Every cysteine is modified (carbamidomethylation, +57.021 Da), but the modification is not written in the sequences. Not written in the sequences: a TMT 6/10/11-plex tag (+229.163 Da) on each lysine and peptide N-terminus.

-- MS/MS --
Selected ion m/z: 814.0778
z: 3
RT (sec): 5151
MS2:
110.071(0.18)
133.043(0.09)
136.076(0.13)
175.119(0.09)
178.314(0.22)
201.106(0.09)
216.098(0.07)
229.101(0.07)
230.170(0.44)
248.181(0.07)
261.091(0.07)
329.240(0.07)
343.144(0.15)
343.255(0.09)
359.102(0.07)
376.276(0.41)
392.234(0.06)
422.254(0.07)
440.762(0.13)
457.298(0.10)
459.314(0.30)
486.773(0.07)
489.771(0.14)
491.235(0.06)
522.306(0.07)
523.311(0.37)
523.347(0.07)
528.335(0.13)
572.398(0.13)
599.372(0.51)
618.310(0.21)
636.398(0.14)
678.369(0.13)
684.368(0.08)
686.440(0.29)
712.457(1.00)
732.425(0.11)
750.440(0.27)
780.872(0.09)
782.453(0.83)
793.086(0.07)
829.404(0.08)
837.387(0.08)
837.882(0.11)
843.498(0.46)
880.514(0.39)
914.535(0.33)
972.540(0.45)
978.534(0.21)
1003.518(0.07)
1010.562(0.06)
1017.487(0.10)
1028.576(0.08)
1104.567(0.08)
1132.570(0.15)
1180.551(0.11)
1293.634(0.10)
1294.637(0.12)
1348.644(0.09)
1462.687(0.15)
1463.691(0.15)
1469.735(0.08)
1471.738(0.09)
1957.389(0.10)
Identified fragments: 376.276: y(1), 523.311: y(2), 636.398: y(3), 750.440: y(4), 978.534: y(6), 489.771: y(6)++, 329.240: b(1), 457.298: b(2), 528.335: b(3), 599.372: b(4), 712.457: b(5), 843.498: b(6), 972.540: b(7), 1132.570: b(8), 1348.644: b(10), 1462.687: b(11), 459.314: y(2)-CH4SO, 572.398: y(3)-CH4SO, 686.440: y(4)-CH4SO, 732.425: y(4)-H2O, 914.535: y(6)-CH4SO, 1028.576: y(7)-CH4SO, 201.106: PM-CO internal, 229.101: PM internal, 261.091: ME internal, 343.144: NPM internal, 133.043: imm. C(cam), 230.170: tag ion, 1463.691: b(11) 13C
Leading candidate: VQAALMECSENPMNIM(+15.99)K
Certainty: secure
Other contenders: none in contention
Precursor mass error: +3.3 ppm
Explained intensity: 61%
Cleavages seen: 14 of 16
Precursor neutral mass: 2439.212 Da
Stretches of unproven order: S9-E10, P12-M13

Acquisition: Sample: Arabidopsis thaliana. Experimental condition: strain: Col-4; material: seedlings; genotype: wild type; medium: half-strength Murashige and Skoog, 1% sucrose, agar; fraction: 5. Peptides were produced with trypsin as the protease. Spectra were recorded on Orbitrap Fusion Lumos using HCD fragmentation.